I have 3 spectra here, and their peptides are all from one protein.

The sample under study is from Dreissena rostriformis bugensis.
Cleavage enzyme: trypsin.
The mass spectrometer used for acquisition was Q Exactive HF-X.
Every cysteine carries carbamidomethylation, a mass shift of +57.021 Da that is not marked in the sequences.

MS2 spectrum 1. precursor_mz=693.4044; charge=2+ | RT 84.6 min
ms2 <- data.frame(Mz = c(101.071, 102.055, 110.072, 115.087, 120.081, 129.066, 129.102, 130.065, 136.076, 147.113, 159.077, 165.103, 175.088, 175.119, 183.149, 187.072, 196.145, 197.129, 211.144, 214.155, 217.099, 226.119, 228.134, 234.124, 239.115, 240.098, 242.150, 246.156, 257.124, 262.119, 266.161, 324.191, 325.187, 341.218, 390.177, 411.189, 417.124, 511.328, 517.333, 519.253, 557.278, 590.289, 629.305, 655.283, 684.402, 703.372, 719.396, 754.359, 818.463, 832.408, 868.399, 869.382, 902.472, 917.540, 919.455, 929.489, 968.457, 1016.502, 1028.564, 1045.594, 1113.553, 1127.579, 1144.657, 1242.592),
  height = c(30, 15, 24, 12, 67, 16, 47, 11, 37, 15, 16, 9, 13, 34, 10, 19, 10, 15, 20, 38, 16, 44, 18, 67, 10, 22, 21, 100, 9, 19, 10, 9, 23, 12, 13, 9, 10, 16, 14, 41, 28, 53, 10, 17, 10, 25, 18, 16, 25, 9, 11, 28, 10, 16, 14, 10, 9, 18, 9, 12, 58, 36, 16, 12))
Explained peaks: 101.071 -> a1, 129.102 -> y1-H2O, 147.113 -> y1, 214.155 -> a2, 242.150 -> b2, 324.191 -> b3-NH3, 341.218 -> b3, 517.333 -> y5, 684.402 -> precursor-H2O++, 719.396 -> y7, 818.463 -> y8, 917.540 -> y9, 1028.564 -> y10-NH3, 1045.594 -> y10, 1144.657 -> y11
Best match: QIVQVVSDGTLVK [confident, 99%]

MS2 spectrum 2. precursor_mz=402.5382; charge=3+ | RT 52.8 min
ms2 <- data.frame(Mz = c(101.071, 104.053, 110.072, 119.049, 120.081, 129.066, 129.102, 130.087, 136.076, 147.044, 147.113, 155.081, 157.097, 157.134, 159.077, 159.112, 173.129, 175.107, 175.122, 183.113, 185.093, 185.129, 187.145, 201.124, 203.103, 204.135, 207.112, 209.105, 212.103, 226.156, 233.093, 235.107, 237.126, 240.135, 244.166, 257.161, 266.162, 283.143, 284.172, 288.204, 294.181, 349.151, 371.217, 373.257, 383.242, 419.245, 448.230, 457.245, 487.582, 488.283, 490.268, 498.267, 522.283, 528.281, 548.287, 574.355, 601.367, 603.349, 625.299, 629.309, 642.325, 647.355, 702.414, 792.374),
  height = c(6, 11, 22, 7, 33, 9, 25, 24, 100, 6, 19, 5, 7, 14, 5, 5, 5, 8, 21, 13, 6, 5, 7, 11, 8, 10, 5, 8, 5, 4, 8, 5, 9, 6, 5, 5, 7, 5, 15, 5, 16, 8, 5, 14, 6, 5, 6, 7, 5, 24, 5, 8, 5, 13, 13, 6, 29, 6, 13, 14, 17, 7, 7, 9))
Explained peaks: 104.053 -> imm(M), 110.072 -> imm(H), 129.102 -> y1-H2O, 130.087 -> y1-NH3, 136.076 -> imm(Y), 147.113 -> y1, 157.134 -> a2, 185.129 -> b2, 266.162 -> y2-H2O, 284.172 -> y2, 383.242 -> y3, 498.267 -> y4, 629.309 -> y5, 792.374 -> y6
Best match: LAGATYMDVHK [confident, 99%]

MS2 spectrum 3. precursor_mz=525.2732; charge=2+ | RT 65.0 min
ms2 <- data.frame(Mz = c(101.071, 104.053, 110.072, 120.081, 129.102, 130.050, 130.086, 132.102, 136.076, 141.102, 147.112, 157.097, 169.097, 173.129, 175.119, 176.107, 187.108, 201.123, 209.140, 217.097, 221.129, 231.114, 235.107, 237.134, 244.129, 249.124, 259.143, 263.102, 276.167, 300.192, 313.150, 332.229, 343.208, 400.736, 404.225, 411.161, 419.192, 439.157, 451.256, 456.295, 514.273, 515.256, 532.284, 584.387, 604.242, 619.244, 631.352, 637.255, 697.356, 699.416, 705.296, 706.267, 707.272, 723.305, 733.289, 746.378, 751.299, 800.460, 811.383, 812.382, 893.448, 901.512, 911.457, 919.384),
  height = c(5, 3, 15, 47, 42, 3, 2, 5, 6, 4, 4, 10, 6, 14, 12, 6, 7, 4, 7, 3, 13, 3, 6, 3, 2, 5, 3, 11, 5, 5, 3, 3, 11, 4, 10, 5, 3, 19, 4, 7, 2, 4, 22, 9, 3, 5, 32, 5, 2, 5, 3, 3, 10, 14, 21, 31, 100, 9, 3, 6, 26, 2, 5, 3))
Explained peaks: 101.071 -> imm(Q), 120.081 -> imm(F), 129.102 -> a2, 157.097 -> b2, 175.119 -> y1, 259.143 -> y2-NH3, 276.167 -> y2, 404.225 -> y3, 419.192 -> b4, 514.273 -> y4-H2O, 515.256 -> y4-NH3, 532.284 -> y4, 631.352 -> y5, 746.378 -> y6, 893.448 -> y7
Best match: GVFDVQQTR [confident, 99%]

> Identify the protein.
Probable imidazolonepropionase (DPMN_004275, A0A9D4MRG9, Dreissena polymorpha).

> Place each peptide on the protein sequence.
QIVQVVSDGTLVK (14-26), LAGATYMDVHK (109-119), GVFDVQQTR (240-248).

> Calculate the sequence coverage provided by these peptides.
8%, that is 33 of 431 residues.